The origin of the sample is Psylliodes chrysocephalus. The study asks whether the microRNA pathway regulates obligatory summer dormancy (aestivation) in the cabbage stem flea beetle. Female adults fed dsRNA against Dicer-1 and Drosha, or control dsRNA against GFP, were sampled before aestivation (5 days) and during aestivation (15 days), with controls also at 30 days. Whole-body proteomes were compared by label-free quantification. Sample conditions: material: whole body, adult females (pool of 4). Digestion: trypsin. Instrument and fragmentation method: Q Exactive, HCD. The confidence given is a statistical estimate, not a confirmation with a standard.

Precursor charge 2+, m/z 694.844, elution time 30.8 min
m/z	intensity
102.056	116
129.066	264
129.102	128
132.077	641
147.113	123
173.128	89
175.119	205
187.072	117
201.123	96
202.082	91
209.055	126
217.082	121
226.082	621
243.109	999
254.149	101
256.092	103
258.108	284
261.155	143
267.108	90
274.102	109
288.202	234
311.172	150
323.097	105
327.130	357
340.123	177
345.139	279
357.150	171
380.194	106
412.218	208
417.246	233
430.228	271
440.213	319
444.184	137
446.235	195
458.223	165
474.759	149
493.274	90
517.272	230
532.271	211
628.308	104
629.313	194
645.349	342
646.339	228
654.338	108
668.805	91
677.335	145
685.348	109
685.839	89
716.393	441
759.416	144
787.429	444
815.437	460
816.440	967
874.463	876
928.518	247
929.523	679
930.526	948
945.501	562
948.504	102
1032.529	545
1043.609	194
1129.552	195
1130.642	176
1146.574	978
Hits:
1. NQNSASAALDELR (99%)
PTMs: none
Elemental formula: C55H93N19O23
Share of listed intensity explained: 42%
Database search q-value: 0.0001
Species: Psylliodes chrysocephalus
Fragment assignments:
- immonium E, 102.056
- y1, 175.119
- internal-NS, 202.082
- b2-NH3, 226.082
- b2, 243.109
- y2, 288.202
- b3-NH3, 340.123
- b3, 357.150
- y3, 417.246
- b4, 444.184
- y4, 532.271
- y12-NH3++, 629.313
- precursor-H2O++, 685.839
- y6, 716.393
- y7, 787.429
- y8, 874.463
- y9, 945.501
- y10, 1032.529
- y11-NH3, 1129.552
- y11, 1146.574